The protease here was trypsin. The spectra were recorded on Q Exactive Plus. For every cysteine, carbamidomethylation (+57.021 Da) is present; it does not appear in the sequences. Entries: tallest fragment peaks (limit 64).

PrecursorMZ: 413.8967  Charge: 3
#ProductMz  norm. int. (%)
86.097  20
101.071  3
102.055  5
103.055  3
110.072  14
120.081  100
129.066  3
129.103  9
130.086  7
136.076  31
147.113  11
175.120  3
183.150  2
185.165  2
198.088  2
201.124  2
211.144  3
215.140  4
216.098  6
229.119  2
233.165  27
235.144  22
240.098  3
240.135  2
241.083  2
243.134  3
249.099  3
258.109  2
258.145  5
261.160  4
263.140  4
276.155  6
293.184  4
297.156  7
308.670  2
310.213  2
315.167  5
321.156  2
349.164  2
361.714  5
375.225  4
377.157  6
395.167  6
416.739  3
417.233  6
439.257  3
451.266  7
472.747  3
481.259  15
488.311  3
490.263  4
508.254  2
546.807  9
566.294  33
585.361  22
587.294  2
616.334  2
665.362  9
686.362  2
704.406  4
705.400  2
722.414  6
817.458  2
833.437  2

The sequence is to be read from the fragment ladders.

Precursor m/z 413.8967 at 3+ works out to 1238.668 Da neutral mass.

y-ion series, C-terminus onward, starting at 19.018 (water plus a proton):
y1 147.113: +128.095 = K
y2 276.155: +129.042 = E
y3 375.225: +99.070 = V
y4 488.311: +113.086 = L/I
y5 585.361: +97.050 = P
y6 722.414: +137.053 = H
Between the last y ion and the whole peptide (MH+): 517.26 = an unassigned stretch

From these steps alone: <gap 517.26>HPLVEK. Each L may be isoleucine.

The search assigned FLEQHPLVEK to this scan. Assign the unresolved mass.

FLEQ accounts for the 517.26 gap (calc. 517.254).
The whole peptide comes to 1238.666 Da, against 1238.668 measured.

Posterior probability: 0.99
Marked peaks: 86.097 -> imm L/I, 101.071 -> imm Q, 102.055 -> imm E, 110.072 -> imm H, 120.081 -> imm F, 129.103 -> y1-H2O, 130.086 -> y1-NH3, 147.113 -> y1, 183.150 -> int PL-CO, 201.124 -> int VE-CO, 211.144 -> int PL, 215.140 -> int LE-CO, 229.119 -> int VE, 233.165 -> a2, 240.098 -> int EQ-H2O, 243.134 -> int LE, 258.109 -> int EQ, 258.145 -> y2-H2O, 261.160 -> b2, 276.155 -> y2, 293.184 -> y5²⁺, 310.213 -> int PLV, 361.714 -> y6²⁺, 375.225 -> y3, 377.157 -> int EQH-H2O, 395.167 -> int EQH, 416.739 -> y7-H2O²⁺, 417.233 -> y7-NH3²⁺, 439.257 -> int PLVE, 481.259 -> y8-H2O²⁺, 488.311 -> y4, 490.263 -> y8²⁺, 508.254 -> int LEQH, 546.807 -> y9²⁺, 585.361 -> y5, 704.406 -> y6-H2O, 705.400 -> y6-NH3, 722.414 -> y6